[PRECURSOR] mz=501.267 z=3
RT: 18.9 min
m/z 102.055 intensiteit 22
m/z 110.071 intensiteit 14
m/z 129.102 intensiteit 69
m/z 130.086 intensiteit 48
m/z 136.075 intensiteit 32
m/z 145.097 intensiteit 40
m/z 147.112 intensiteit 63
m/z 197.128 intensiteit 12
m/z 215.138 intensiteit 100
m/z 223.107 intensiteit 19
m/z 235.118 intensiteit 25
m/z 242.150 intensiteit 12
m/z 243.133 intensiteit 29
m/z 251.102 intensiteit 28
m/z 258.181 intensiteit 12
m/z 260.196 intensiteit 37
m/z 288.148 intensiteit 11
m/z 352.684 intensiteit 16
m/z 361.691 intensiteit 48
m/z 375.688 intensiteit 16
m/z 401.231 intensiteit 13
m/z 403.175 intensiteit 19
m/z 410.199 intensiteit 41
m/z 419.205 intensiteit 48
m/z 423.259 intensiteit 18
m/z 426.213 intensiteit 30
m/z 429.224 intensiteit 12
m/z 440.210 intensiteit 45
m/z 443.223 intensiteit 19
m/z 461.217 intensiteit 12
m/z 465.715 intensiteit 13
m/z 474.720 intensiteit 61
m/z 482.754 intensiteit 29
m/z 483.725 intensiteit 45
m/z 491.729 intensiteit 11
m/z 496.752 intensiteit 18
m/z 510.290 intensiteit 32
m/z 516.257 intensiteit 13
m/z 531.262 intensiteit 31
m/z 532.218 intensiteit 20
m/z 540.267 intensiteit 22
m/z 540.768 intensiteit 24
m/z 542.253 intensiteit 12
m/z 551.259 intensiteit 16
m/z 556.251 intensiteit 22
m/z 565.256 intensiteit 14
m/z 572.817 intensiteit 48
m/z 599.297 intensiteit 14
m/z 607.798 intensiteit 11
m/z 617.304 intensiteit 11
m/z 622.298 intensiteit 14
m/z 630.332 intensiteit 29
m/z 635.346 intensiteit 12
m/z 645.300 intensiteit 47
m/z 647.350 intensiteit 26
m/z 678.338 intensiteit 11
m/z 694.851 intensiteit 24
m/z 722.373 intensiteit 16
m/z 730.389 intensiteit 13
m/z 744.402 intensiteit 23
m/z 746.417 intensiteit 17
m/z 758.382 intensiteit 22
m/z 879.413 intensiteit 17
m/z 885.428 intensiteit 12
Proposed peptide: LEDMRIPHSYLK
ID confidence: confident, 99%
Not ruled out: n/a
Modified residues: none
Calculated monoisotopic mass: 1500.7759 Da
Bonds covered: 10 of 11
Protein: Ribulose bisphosphate carboxylase large chain (rbcL, Q9TK52)
Position in protein: 139-150
Stretches of unproven order: M4-R5
Interpreted peaks: 215.138: a2+; 129.102: y1-H2O+; 147.112: y1+; 572.817: y9++; 130.086: y1-NH3+; 645.300: b5+; 260.196: y2+; 510.290: y4+; 136.075: immonium Y; 531.262: b9-H2O++; 630.332: y10++; 243.133: b2+; 251.102: internal-SY; 647.350: y5+; 235.118: internal-PH; 694.851: y11++; 540.768: b9++ 13C; 744.402: y6+; 540.267: b9++; 102.055: immonium E; 758.382: b6+; 532.218: internal-EDMR; 223.107: internal-SY-CO; 403.175: internal-DMR; 423.259: y3+; 496.752: b8++; 110.071: immonium H; 730.389: a6+; 401.231: internal-MRI; 516.257: internal-DMRI; 288.148: internal-MR; 617.304: a5+; 678.338: b11++

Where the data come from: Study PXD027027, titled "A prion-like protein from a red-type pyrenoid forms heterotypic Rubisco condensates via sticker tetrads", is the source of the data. Source species: Phaeodactylum tricornutum CCAP 1055/1. Co-immunoprecipitation of Rubisco from the diatom Phaeodactylum tricornutum was used to identify Rubisco-interacting proteins that could scaffold the pyrenoid, leading to the linker protein PYCO1. Pull-downs with an anti-Rubisco large subunit antibody were done with or without prior in vivo crosslinking with DSP to capture transient interactions. Mid-log cultures (optionally DSP-crosslinked) lysed with glass beads; soluble fraction immunoprecipitated with anti-Rubisco on Protein A resin; SDS elution, concentrated in blocking SDS gel, in-gel digestion; LC-MS/MS on Q Exactive. Experimental condition: strain: CCAP 1055/1; material: cells, soluble lysate fraction; extract: anti-Rubisco co-immunoprecipitation. The peptides come from proteins digested with trypsin. MS2 spectra: HCD, acquired on Q Exactive.